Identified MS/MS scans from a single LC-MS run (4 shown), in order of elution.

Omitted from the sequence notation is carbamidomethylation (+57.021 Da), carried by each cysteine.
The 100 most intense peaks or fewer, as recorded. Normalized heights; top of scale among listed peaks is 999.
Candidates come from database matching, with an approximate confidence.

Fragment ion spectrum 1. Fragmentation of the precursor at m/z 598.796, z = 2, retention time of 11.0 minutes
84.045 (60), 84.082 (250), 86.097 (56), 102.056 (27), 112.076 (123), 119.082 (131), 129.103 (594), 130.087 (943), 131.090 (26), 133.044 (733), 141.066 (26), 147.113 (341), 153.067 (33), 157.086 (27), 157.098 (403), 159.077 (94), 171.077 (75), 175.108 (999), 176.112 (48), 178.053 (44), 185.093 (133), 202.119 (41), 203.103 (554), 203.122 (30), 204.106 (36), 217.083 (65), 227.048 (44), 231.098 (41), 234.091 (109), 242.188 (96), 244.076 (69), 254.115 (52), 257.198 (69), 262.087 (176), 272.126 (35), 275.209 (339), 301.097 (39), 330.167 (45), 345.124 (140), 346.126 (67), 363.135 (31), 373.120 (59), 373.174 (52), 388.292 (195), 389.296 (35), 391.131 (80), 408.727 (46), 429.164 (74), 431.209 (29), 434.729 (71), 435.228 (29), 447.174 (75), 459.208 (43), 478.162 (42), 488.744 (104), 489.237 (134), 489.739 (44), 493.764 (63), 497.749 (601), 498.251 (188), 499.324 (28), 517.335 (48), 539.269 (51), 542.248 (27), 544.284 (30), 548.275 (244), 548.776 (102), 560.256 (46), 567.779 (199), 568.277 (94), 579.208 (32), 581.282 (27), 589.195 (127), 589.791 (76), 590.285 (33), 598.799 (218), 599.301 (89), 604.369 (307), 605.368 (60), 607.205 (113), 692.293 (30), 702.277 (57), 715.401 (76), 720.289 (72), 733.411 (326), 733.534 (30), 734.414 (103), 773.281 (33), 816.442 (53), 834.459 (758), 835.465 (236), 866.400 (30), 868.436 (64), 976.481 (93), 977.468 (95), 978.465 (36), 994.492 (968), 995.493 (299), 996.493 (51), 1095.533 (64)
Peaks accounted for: 147.113 y1 +K | 275.209 y2 +K | 388.292 y3 +I | 517.335 y4 +E | 604.369 y5 +S | 733.411 y6 +E | 834.459 y7 +T | 994.492 y8 +C | 497.749 y8 2+ | 1095.533 y9 +T | 548.275 y9 2+ | 203.103 b2 +TT | 363.135 b3 +C | 129.103 y1-H2O | 130.087 y1-NH3 | 257.198 y2-H2O | 499.324 y4-H2O | 715.401 y6-H2O | 816.442 y7-H2O | 408.727 y7-H2O 2+ | 976.481 y8-H2O | 977.468 y8-NH3 | 488.744 y8-H2O 2+ | 489.237 y8-NH3 2+ | 539.269 y9-H2O 2+ | 185.093 b2-H2O | 345.124 b3-H2O | 175.108 a2 | 589.791 precursor-H2O 2+ | 598.799 precursor 2+ | 217.083 int(ES) | 231.098 int(TE) | 234.091 int(TC-CO) | 242.188 int(IK) | 244.076 int(TC-H2O) | 262.087 int(TC) | 330.167 int(SEI) | 346.126 int(ESE) | 373.120 int(CTE-H2O) | 391.131 int(CTE) | 447.174 int(TESE) | 459.208 int(ESEI) | 478.162 int(CTES) | 84.045 Imm-E-H2O | 84.082 Imm-K-NH3 | 86.097 Imm-L/I | 102.056 Imm-E | 133.044 Imm-C(cam) | 131.090 y1-NH3 iso1 | 176.112 a2 iso1 | 204.106 b2 iso1 | 389.296 y3 iso1 | 489.739 y8-NH3 2+ iso1 | 498.251 y8 2+ iso1 | 548.776 y9 2+ iso1 | 599.301 precursor 2+ iso1 | 605.368 y5 iso1 | 734.414 y6 iso1 | 835.465 y7 iso1 | 978.465 y8-NH3 iso1 | 995.493 y8 iso1 | 996.493 y8 iso2
What it could be: {"TTCTESEIKK": "99%"}
Elemental formula: C48H85N13O20S; Bonds covered: 9 of 9

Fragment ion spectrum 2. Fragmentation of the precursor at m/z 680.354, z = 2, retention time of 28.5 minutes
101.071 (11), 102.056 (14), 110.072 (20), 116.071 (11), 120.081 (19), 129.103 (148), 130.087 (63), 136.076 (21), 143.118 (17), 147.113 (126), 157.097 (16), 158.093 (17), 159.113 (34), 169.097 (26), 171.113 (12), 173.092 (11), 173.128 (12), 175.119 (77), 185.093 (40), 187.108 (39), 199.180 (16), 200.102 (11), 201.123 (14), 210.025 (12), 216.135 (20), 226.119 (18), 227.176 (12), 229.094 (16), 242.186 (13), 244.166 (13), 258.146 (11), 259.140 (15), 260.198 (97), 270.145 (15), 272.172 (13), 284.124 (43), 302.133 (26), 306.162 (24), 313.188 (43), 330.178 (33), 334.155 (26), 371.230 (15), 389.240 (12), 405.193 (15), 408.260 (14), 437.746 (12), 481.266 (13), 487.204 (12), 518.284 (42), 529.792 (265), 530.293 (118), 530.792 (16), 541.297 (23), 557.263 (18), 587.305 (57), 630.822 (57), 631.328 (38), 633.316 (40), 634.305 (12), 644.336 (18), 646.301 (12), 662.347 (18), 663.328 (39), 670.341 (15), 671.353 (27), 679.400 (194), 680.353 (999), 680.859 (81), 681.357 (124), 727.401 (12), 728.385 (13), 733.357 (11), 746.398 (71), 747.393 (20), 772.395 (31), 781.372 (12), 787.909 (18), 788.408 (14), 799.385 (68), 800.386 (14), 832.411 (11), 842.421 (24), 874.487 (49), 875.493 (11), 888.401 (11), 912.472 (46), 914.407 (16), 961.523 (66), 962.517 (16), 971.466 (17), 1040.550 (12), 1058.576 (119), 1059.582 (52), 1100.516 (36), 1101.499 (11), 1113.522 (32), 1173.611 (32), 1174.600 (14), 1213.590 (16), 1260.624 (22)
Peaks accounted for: 147.113 y1 +K | 260.198 y2 +L | 389.240 y3 +E | 518.284 y4 +E | 633.316 y5 +D | 746.398 y6 +L | 874.487 y7 +K | 437.746 y7 2+ | 961.523 y8 +S | 481.266 y8 2+ | 1058.576 y9 +P | 529.792 y9 2+ | 1173.611 y10 +D | 587.305 y10 2+ | 1260.624 y11 +S | 630.822 y11 2+ | 187.108 b2 +VS | 302.133 b3 +D | 727.401 b7 | 842.421 b8 +D | 971.466 b9 +E | 1100.516 b10 +E | 1213.590 b11 +L | 129.103 y1-H2O | 130.087 y1-NH3 | 242.186 y2-H2O | 371.230 y3-H2O | 728.385 y6-H2O | 169.097 b2-H2O | 284.124 b3-H2O | 159.113 a2 | 671.353 precursor-H2O 2+ | 680.353 precursor 2+ | 157.097 int(PS-CO) | 185.093 int(PS) | 216.135 int(SK) | 313.188 int(PSK) | 487.204 int(LDEE) | 541.297 int(PSKLD) | 670.341 int(PSKLDE) | 102.056 Imm-E | 530.293 y9 2+ iso1 | 530.792 y9 2+ iso2 | 631.328 y11 2+ iso1 | 680.859 precursor 2+ iso1 | 681.357 precursor 2+ iso2 | 875.493 y7 iso1 | 1059.582 y9 iso1
What it could be: {"VSDPSKLDEELK": "99%"}
Elemental formula: C58H98N14O23; Bonds covered: 11 of 11

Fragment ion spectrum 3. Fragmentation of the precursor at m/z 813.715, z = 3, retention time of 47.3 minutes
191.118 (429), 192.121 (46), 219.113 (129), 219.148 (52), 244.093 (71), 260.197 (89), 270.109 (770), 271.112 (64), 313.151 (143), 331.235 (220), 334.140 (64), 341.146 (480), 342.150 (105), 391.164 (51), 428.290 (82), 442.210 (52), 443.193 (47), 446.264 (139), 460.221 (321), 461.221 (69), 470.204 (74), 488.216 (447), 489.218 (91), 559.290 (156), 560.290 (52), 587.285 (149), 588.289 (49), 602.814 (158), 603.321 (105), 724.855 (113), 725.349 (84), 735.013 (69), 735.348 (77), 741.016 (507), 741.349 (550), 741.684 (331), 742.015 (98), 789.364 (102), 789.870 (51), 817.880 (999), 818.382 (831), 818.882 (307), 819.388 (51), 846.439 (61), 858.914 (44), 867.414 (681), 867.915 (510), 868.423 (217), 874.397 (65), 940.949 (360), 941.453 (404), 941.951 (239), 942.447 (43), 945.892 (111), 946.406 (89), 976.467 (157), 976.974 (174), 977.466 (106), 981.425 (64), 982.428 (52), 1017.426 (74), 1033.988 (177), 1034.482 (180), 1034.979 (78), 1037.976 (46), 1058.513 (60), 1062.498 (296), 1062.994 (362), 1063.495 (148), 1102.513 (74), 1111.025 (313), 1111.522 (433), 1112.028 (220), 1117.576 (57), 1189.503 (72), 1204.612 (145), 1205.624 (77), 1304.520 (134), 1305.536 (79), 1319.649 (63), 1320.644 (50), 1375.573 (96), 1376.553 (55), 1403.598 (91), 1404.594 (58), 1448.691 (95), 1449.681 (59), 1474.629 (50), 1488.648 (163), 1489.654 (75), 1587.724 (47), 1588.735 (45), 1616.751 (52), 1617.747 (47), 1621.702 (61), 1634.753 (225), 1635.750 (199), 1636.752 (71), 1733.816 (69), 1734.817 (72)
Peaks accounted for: 260.197 y2 +LK | 331.235 y3 +A | 446.264 y4 +D | 846.439 y7 +RED | 1117.576 y10 +SAL | 559.290 y10 2+ | 1204.612 y11 +S | 602.814 y11 2+ | 1319.649 y12 +D | 1448.691 y13 +E | 724.855 y13 2+ | 789.364 y14 2+ +E | 1634.753 y15 +G | 817.880 y15 2+ | 1733.816 y16 +V | 867.414 y16 2+ | 940.949 y17 2+ +F | 976.467 y18 2+ +A | 1033.988 y19 2+ +D | 1062.498 y20 2+ +G | 1111.025 y21 2+ +P | 741.016 y21 3+ | 219.113 b2 +AF | 488.216 b5 +PGD | 1616.751 y15-H2O | 858.914 y16-NH3 2+ | 1102.513 y21-NH3 2+ | 470.204 b5-H2O | 191.118 a2 | 460.221 a5 | 244.093 int(GDA) | 270.109 int(PGD) | 334.140 int(DAF) | 341.146 int(PGDA) | 391.164 int(GDAF) | 587.285 int(PGDAFV) | 192.121 a2 iso1 | 271.112 int(PGD) iso1 | 342.150 int(PGDA) iso1 | 461.221 a5 iso1 | 489.218 b5 iso1 | 588.289 int(PGDAFV) iso1 | 603.321 y11 2+ iso1 | 741.349 y21 3+ iso1 | 741.684 y21 3+ iso2 | 742.015 y21 3+ iso3 | 789.870 y14 2+ iso1 | 818.382 y15 2+ iso1 | 818.882 y15 2+ iso2 | 819.388 y15 2+ iso3 | 867.915 y16 2+ iso1 | 868.423 y16 2+ iso2 | 941.453 y17 2+ iso1 | 941.951 y17 2+ iso2 | 942.447 y17 2+ iso3 | 976.974 y18 2+ iso1 | 1034.482 y19 2+ iso1 | 1034.979 y19 2+ iso2 | 1062.994 y20 2+ iso1 | 1063.495 y20 2+ iso2 | 1111.522 y21 2+ iso1 | 1112.028 y21 2+ iso2 | 1205.624 y11 iso1 | 1320.644 y12 iso1 | 1617.747 y15-H2O iso1 | 1635.750 y15 iso1 | 1636.752 y15 iso2 | 1734.817 y16 iso1
What it could be: {"AFPGDAFVGEEDSSALREDDALK": "99%"}
Elemental formula: C105H159N27O40; Bonds covered: 16 of 22

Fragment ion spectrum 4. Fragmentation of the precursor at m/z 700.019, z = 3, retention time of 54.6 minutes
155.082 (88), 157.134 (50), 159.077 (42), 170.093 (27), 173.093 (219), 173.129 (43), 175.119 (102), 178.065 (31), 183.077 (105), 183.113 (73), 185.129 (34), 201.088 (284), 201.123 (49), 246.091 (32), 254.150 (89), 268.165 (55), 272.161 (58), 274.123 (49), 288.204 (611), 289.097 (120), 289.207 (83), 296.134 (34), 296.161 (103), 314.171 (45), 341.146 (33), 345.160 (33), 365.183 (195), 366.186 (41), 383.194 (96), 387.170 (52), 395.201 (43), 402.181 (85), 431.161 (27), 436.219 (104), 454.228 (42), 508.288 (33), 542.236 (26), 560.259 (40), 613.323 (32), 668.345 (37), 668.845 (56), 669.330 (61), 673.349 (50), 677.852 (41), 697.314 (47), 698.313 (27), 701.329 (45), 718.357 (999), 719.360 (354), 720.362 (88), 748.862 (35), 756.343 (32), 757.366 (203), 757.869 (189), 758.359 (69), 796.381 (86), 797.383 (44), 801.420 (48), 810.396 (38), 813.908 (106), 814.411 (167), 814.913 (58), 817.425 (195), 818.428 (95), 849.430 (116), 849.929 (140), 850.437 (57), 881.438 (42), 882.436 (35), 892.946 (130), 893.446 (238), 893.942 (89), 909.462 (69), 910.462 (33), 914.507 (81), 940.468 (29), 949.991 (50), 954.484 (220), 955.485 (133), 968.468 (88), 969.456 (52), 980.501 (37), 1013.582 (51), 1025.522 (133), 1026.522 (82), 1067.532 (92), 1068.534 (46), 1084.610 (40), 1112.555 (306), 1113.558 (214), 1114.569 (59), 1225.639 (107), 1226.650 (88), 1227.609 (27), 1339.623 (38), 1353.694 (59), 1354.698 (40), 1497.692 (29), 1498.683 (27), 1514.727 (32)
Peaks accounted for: 175.119 y1 +R | 288.204 y2 +L | 718.357 y6 | 817.425 y7 +V | 954.484 y8 +H | 1025.522 y9 +A | 1112.555 y10 +S | 1225.639 y11 +L | 613.323 y11 2+ | 1353.694 y12 +Q | 757.366 y13 2+ +C | 813.908 y14 2+ +L | 849.430 y15 2+ +A | 892.946 y16 2+ +S | 201.088 b2 +EA | 314.171 b3 +L | 668.345 y12-H2O 2+ | 668.845 y12-NH3 2+ | 748.862 y13-NH3 2+ | 183.077 b2-H2O | 296.161 b3-H2O | 383.194 b4-H2O | 454.228 b5-H2O | 796.381 b15-NH3 2+ | 173.093 a2 | 157.134 int(AL-CO) | 159.077 int(SA) | 173.129 int(LS-CO) | 183.113 int(LS-H2O) | 185.129 int(AL) | 201.123 int(LS) | 254.150 int(ALS-H2O) | 272.161 int(ALS) | 274.123 int(LC) | 289.097 int(CQ) | 296.134 int(SAH) | 345.160 int(ALC) | 402.181 int(LCQ) | 431.161 int(PMSD) | 289.207 y2 iso1 | 719.360 y6 iso1 | 720.362 y6 iso2 | 757.869 y13 2+ iso1 | 814.411 y14 2+ iso1 | 814.913 y14 2+ iso2 | 818.428 y7 iso1 | 849.929 y15 2+ iso1 | 850.437 y15 2+ iso2 | 893.446 y16 2+ iso1 | 893.942 y16 2+ iso2 | 955.485 y8 iso1 | 1026.522 y9 iso1 | 1113.558 y10 iso1 | 1114.569 y10 iso2 | 1226.650 y11 iso1 | 1354.698 y12 iso1
What it could be: {"EALSALCQLSAHVPMSDLR": "99%"}
Elemental formula: C88H148N26O29S2; Bonds covered: 14 of 18

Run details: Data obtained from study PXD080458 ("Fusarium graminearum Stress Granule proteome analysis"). Organism of origin: Fusarium graminearum. Sample details: extract: stress granule-enriched fraction. The protease here was trypsin. Instrument of acquisition: Q Exactive.